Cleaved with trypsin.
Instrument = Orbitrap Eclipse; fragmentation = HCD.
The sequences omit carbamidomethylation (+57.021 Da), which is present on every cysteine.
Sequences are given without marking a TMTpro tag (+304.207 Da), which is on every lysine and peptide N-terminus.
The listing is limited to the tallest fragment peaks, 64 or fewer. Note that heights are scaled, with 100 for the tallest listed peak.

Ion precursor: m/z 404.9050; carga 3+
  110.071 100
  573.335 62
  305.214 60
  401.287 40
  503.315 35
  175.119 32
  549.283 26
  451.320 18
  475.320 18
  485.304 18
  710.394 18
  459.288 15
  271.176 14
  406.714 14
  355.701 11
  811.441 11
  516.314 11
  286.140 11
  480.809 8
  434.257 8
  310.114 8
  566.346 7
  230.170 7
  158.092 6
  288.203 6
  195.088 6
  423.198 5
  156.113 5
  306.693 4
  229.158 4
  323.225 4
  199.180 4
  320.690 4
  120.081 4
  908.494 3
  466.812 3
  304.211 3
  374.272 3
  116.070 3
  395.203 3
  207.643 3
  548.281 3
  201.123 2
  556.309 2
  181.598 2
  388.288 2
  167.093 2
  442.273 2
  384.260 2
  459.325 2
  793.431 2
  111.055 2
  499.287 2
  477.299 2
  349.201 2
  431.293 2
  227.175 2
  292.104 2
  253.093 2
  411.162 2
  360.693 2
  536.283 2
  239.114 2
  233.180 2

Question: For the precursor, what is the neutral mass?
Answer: Neutral mass: 1211.693 Da; formula: (m/z − 1.00728) × 3.

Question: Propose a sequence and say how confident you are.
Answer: {"PTHGDIIR": "99%"}

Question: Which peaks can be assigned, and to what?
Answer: 110.07 -> imm(H) | 573.34 -> y5 | 305.21 -> cleaved tag | 401.29 -> y3 | 503.32 -> b2 | 175.12 -> y1 | 475.32 -> a2 | 485.30 -> b2-H2O | 710.39 -> y6 | 271.18 -> y2-NH3 | 406.71 -> b5++ | 355.70 -> y6++ | 811.44 -> y7 | 516.31 -> y4 | 286.14 -> int(GDI) | 310.11 -> int(HGD) | 158.09 -> y1-NH3 | 288.20 -> y2 | 195.09 -> int(HG) | 423.20 -> int(HGDI) | 199.18 -> int(II-CO) | 320.69 -> b3++ | 374.27 -> a1 | 556.31 -> y5-NH3 | 167.09 -> int(HG-CO) | 384.26 -> y3-NH3 | 793.43 -> y7-H2O | 499.29 -> y4-NH3 | 349.20 -> b4++ | 227.18 -> int(II) | 411.16 -> int(THGD) | 239.11 -> int(TH)

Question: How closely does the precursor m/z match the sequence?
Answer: Theory gives m/z 404.9055; the error is then -1.3 ppm.

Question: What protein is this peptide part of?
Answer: Ornithine aminotransferase, mitochondrial (Oat, P29758), residues 406 to 413.

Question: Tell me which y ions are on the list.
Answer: y1, y2, y3, y4, y5, y6 and y7.

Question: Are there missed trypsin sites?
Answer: No site was missed.